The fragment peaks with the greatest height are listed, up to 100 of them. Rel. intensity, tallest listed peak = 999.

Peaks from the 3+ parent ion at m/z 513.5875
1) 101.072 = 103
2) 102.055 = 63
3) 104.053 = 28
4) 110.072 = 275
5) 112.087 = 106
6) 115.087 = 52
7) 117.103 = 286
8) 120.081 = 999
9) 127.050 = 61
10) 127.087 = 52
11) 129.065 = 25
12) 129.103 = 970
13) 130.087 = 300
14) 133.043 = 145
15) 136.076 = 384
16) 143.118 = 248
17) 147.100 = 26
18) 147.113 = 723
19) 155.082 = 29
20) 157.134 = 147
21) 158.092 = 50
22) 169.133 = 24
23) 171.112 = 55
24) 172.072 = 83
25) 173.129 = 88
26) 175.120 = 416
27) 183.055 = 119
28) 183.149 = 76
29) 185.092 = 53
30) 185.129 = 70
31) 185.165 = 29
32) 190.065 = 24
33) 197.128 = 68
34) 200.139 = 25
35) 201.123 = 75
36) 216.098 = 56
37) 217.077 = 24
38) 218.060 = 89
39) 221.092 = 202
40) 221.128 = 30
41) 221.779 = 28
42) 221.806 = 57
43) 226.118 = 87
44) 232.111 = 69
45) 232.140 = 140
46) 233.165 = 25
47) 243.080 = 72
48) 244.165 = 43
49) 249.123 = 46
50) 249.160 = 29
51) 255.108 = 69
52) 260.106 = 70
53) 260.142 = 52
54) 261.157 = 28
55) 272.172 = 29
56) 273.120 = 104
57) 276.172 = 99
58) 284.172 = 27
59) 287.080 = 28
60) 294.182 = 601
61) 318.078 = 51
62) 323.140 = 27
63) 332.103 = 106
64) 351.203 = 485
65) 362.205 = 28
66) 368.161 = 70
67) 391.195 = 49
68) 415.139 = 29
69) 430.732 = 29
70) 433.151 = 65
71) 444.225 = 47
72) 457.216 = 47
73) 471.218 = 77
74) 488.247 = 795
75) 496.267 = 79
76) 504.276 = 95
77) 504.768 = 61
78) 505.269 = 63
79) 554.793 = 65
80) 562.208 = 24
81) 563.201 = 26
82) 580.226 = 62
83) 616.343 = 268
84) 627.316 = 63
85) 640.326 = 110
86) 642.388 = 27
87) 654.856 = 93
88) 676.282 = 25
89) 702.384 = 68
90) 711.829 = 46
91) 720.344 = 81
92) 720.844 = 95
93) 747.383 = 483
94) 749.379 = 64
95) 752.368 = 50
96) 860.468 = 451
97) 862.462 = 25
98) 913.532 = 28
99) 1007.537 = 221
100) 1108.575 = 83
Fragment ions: 175.12 = y1, 391.20 = y3, 488.25 = y4, 616.34 = y5, 747.38 = y6, 860.47 = y7, 1007.54 = y8, 504.28 = y8(2+), 1108.58 = y9, 554.79 = y9(2+), 640.33 = y11(2+), 720.34 = y12(2+), 260.11 = b2, 158.09 = y1-NH3, 471.22 = y4-NH3, 711.83 = y12-NH3(2+), 232.11 = a2, 255.11 = internal GNT-H2O, 273.12 = internal GNT, 332.10 = internal C(+57.02)GN, 362.21 = internal TFL, 433.15 = internal C(+57.02)GNT, 444.23 = internal MKPS, 102.06 = imm E, 104.05 = imm M, 112.09 = imm R-NH3, 120.08 = imm F, 133.04 = imm C(cam), 720.84 = y12(2+) iso1
Match: VC(+57.02)GNTFLMKPSER
Conf.: high
Competing matches: nothing close
Elemental formula: C65H107N19O20S2
Theoretical neutral mass: 1537.7381 Da
Matched intensity: 41%
Bond coverage: 10 of 12
Protein match: Methylmalonate-semialdehyde/malonate-semialdehyde dehydrogenase [acylating], mitochondrial (ALDH6A1, Q02252)
Species: Homo sapiens

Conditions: Species of origin: Homo sapiens. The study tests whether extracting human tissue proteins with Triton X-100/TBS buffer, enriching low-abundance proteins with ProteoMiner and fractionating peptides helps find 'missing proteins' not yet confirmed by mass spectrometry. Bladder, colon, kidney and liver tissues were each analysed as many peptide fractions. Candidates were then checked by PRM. Recorded for this sample: material: liver tissue; method: LC-MS/MS, Q Exactive HF. Peptide fragmentation: HCD.